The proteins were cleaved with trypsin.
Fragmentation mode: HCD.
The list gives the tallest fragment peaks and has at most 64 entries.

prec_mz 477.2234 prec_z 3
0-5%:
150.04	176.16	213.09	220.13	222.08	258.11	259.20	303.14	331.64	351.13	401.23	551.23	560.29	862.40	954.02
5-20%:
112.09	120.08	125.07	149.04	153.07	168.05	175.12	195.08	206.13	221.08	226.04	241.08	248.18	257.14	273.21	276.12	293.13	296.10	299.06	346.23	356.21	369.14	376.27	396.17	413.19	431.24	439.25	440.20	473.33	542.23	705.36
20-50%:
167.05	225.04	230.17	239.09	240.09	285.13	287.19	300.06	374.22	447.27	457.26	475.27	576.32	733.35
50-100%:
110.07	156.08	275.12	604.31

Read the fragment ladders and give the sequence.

With a charge of 3+, the precursor at m/z 477.2234 amounts to 1428.648 Da as a neutral molecule.

Take water plus a proton (19.018) as the start and read the y series from the C-terminus:
y1 156.08: +137.06 = H
y2 293.13: +137.05 = H
y3 440.20: +147.07 = F
Between the last y ion and the whole peptide (MH+): 989.46 = a gap of unknown composition

b-ion ladder, read starting at the N-terminus, from a single proton (1.007):
b1 287.19: +286.18 = G with the terminal +229.16
b2 374.22: +87.03 = S
b3 475.27: +101.05 = T
b4 604.31: +129.04 = E
b5 733.35: +129.04 = E
b6 862.40: +129.05 = E

Given the precursor mass, the b ion at 862.40 and the y ion at 440.20 break bonds that are 128.06 apart: Q

Peptide match [TMT6plex]-GSTEEEQFHH; calc. mass 1428.647 Da.

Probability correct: 99%
Ions assigned: 110.07 = imm. H, 120.08 = imm. F, 156.08 = y1, 230.17 = whole tag, 257.14 = int. FH-CO, 258.11 = int. EQ, 259.20 = a1, 275.12 = y2-H2O, 276.12 = y4-NH3^2, 285.13 = int. FH, 287.19 = b1, 293.13 = y2, 346.23 = a2, 356.21 = b2-H2O, 374.22 = b2, 413.19 = int. QFH, 440.20 = y3, 447.27 = a3, 457.26 = b3-H2O, 475.27 = b3, 542.23 = int. EQFH, 551.23 = y4-NH3, 576.32 = a4, 604.31 = b4, 705.36 = a5, 733.35 = b5, 862.40 = b6